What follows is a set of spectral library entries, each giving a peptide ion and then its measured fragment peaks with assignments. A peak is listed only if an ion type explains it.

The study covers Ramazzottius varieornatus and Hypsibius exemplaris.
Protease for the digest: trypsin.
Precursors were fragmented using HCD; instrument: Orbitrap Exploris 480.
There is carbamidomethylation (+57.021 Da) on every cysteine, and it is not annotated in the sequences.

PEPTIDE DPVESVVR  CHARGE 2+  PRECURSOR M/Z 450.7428
	169.134 ... 197 [int. PV-28]
	175.119 ... 257 [y_1]
	185.092 ... 471 [a_2]
	197.129 ... 113 [int. PV]
	201.124 ... 96 [int. VE-28]
	213.088 ... 313 [b_2]
	229.118 ... 40 [int. VE]
	257.160 ... 61 [y_2-17]
	274.188 ... 67 [y_2]
	284.159 ... 32 [a_3]
	294.144 ... 37 [b_3-18]
	312.156 ... 148 [b_3]
	373.255 ... 105 [y_3]
	393.230 ... 198 [y_7^2+]
	441.199 ... 32 [b_4]
	460.288 ... 435 [y_4]
	571.323 ... 130 [y_5-18]
	589.330 ... 999 [y_5]
	688.398 ... 583 [y_6]
	785.445 ... 31 [y_7]
How sure: 99%

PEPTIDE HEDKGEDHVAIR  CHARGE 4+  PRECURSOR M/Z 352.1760
	175.119 ... 368 [y_1]
	246.613 ... 162 [b_4-18^2+]
	267.109 ... 182 [b_2]
	288.203 ... 259 [y_2]
	359.239 ... 999 [y_3]
	364.125 ... 150 [b_3-18]
	382.137 ... 254 [b_3]
	406.163 ... 182 [b_7^2+]
	448.736 ... 244 [y_8^2+]
	458.301 ... 706 [y_4]
	465.694 ... 150 [b_8-18^2+]
	474.695 ... 480 [b_8^2+]
	811.310 ... 197 [b_7]
How sure: 99%

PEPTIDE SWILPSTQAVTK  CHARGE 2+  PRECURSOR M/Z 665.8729
	143.118 ... 116 [int. AV-28]
	147.113 ... 37 [y_1]
	159.092 ... 42 [W immonium]
	171.113 ... 49 [int. AV]
	246.124 ... 276 [a_2]
	248.161 ... 31 [y_2]
	274.119 ... 999 [b_2]
	387.203 ... 354 [b_3]
	416.233 ... 86 [y_8^2+]
	418.266 ... 39 [y_4]
	485.236 ... 78 [int. PSTQA]
	500.289 ... 24 [b_4]
	584.304 ... 71 [int. PSTQAV]
	734.407 ... 37 [y_7]
	831.458 ... 915 [y_8]
	944.545 ... 253 [y_9]
	1057.623 ... 149 [y_10]
How sure: 99%